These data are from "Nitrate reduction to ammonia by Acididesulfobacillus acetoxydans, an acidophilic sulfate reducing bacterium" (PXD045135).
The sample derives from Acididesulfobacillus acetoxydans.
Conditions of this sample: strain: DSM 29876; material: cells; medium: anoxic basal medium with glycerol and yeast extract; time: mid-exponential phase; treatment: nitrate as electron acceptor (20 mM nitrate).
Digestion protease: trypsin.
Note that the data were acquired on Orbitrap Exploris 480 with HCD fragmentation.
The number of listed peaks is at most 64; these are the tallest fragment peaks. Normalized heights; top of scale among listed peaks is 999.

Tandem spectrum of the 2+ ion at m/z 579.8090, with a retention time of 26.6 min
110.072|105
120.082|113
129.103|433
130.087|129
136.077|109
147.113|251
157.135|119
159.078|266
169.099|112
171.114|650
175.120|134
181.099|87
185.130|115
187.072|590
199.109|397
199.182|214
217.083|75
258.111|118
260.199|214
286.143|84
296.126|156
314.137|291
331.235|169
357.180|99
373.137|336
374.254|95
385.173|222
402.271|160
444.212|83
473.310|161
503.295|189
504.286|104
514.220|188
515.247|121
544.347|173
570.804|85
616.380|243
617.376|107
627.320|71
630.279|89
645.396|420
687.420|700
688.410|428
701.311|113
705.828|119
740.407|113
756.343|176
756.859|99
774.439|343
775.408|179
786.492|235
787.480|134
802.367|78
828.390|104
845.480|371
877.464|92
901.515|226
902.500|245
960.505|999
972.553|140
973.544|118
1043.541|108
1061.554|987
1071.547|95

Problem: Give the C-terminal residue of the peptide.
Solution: Lysine, K.

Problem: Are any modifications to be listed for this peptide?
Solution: None.

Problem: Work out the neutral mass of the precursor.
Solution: Neutral mass: 1157.603 Da; formula: (m/z − 1.00728) × 2.

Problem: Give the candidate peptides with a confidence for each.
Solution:
1) PTDAETAAAALK (very high, 99%)

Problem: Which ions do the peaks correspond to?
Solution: [(129.103, "y1-H2O"), (130.087, "y1-NH3"), (147.113, "y1"), (157.135, "internal AL-CO"), (159.078, "internal DA-CO"), (171.114, "a2"), (181.099, "b2-H2O"), (185.130, "internal AL"), (187.072, "internal DA"), (199.109, "b2"), (217.083, "internal TD"), (260.199, "y2"), (286.143, "a3"), (296.126, "b3-H2O"), (314.137, "b3"), (331.235, "y3"), (357.180, "a4"), (385.173, "b4"), (402.271, "y4"), (473.310, "y5"), (514.220, "b5"), (544.347, "y6"), (570.804, "p-H2O^2+"), (645.396, "y7"), (774.439, "y8"), (845.480, "y9"), (960.505, "y10"), (1043.541, "y11-H2O"), (1061.554, "y11")]

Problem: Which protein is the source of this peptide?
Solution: Small ribosomal subunit protein bS20 (rpsT, A0A8S0W616), residues 40 to 51.

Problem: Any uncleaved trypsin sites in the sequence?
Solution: No, none.

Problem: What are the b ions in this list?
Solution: b2, b3, b4 and b5.

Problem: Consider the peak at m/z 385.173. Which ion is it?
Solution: The peak at m/z 385.173 is b4: the first 4 residues (PTDA), charge 1+.